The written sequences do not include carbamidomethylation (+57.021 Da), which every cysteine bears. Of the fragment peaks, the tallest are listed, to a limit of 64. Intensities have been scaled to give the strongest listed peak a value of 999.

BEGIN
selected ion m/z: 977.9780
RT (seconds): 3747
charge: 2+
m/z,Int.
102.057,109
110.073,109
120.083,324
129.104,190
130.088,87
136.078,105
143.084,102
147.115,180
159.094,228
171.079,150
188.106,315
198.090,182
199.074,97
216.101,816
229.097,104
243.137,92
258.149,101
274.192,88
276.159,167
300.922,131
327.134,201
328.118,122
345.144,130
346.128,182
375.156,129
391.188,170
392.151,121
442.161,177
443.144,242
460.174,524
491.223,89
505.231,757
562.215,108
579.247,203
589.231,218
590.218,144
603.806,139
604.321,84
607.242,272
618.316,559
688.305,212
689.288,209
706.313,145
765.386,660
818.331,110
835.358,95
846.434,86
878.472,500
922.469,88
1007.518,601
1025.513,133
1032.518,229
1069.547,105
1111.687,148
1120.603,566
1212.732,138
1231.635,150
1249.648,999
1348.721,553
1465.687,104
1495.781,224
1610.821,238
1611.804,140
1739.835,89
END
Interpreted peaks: 102.057 = E immonium | 120.083 = F immonium | 129.104 = y1-H2O | 130.088 = y1-NH3 | 147.115 = y1 | 188.106 = a2 | 198.090 = b2-H2O | 199.074 = b2-NH3 | 216.101 = b2 | 243.137 = EL internal | 258.149 = y2-H2O | 276.159 = y2 | 327.134 = b3-H2O | 328.118 = b3-NH3 | 345.144 = b3 | 346.128 = TED internal | 391.188 = y3 | 392.151 = EDF internal | 442.161 = b4-H2O | 443.144 = b4-NH3 | 460.174 = b4 | 491.223 = EDFV internal | 505.231 = y4 | 579.247 = a5 | 589.231 = b5-H2O | 590.218 = b5-NH3 | 607.242 = b5 | 618.316 = y5 | 688.305 = b6-H2O | 689.288 = b6-NH3 | 706.313 = b6 | 765.386 = y6 | 818.331 = b7-NH3 | 835.358 = b7 | 878.472 = y7 | 1007.518 = y8 | 1120.603 = y9 | 1231.635 = y10-H2O | 1249.648 = y10 | 1348.721 = y11 | 1495.781 = y12 | 1610.821 = y13
Leading candidate: NTEDFVELELFINDEK
Confidence in the match: confident, 99%
Other possibilities: nothing close
PTMs: none; Theoretical neutral mass: 1953.9208 Da; Error: +10.6 ppm; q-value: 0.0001; Taxon: Carnobacterium maltaromaticum; Neutral mass: 1953.941 Da

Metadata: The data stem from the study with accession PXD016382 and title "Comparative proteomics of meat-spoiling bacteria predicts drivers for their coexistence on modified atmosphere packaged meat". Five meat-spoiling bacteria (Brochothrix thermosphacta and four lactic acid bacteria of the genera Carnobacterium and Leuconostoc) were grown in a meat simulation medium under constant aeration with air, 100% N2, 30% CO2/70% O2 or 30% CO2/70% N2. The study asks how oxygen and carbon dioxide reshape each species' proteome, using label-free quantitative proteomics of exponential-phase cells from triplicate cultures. The peptides come from proteins digested with trypsin. Acquisition details: instrument Q Exactive HF-X, fragmentation HCD.